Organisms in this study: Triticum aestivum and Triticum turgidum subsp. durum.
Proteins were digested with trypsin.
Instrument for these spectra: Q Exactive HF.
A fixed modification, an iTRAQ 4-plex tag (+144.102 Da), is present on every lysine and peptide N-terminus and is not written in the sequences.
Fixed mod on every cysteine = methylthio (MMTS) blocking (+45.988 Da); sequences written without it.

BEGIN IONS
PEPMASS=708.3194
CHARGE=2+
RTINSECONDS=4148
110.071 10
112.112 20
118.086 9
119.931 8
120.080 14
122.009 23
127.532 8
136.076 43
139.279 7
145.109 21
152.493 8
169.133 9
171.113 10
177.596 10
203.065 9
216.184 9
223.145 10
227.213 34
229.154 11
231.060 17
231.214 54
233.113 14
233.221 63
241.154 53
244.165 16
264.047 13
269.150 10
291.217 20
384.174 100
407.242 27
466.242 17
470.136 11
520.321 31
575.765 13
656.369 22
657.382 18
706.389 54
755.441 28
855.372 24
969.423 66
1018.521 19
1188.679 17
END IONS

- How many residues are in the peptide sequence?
  Length: 11 residues.

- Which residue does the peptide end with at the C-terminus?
  V (valine).

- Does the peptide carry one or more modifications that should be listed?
  Modifications to report: none.

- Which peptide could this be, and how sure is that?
  VYLGECNVDDV
Certainty: firm

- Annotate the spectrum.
  118.09: y1
233.11: y2
407.24: b2
520.32: b3
706.39: b5
855.37: b6
969.42: b7
216.18: a1
136.08: imm. Y
145.11: cleaved tag

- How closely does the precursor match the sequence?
  The calculated m/z comes out at 708.3188, for an error of +0.9 ppm.

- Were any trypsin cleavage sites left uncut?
  Zero.

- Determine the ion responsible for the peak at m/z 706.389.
  The signal at m/z 706.389 corresponds to b5, namely the first 5 residues (VYLGE), charge 1+.